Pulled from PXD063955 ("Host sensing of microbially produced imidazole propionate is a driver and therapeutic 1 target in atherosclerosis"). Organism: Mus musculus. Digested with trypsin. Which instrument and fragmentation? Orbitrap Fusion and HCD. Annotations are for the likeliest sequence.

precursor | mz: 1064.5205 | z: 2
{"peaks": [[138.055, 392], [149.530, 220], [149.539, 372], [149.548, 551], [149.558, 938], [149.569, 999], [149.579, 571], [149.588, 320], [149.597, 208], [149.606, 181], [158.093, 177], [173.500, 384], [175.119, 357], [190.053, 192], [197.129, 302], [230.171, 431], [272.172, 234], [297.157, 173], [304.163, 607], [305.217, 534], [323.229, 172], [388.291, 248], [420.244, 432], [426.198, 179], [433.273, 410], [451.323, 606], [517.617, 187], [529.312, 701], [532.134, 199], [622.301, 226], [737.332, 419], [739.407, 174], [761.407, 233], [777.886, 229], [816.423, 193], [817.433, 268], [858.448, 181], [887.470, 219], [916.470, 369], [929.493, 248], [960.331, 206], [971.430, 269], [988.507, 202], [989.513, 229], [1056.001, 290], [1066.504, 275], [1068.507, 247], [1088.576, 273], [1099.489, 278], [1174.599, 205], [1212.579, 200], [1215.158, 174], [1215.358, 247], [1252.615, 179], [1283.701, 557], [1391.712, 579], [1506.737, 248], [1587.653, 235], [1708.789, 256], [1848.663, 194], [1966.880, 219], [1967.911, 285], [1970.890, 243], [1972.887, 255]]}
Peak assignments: y1-NH3 = 158.093; y1 = 175.119; tag ion = 305.217; b1 = 420.244; y5 = 529.312; b3 = 622.301; b4 = 737.332; y7-NH3 = 739.407; y8 = 916.470; b6 = 971.430; parent-NH3++ = 1056.001; b7 = 1099.489; b8 = 1212.579; y12 = 1391.712; y13 = 1506.737; y15 = 1708.789
Call: (+304.21)-DSDDYAQLC(+57.02)NIPVTGR
Assignment confidence: very strong, 99%
Also possible: none found
Mods: a TMTpro tag on the N-terminus and carbamidomethylation on C9; Elemental formula: C83[13C]7H143N23[15N]2O32S; Monoisotopic mass: 2127.0227 Da; Explained intensity: 27%; Backbone bonds with an ion: 8 of 15; From protein: Latent-transforming growth factor beta-binding protein 1 (Ltbp1, Q8CG19); Residues: 1560-1575; Species: Mus musculus; Order not shown by the fragments: S2-D3, Y5-A6, C9-I11, P12-G15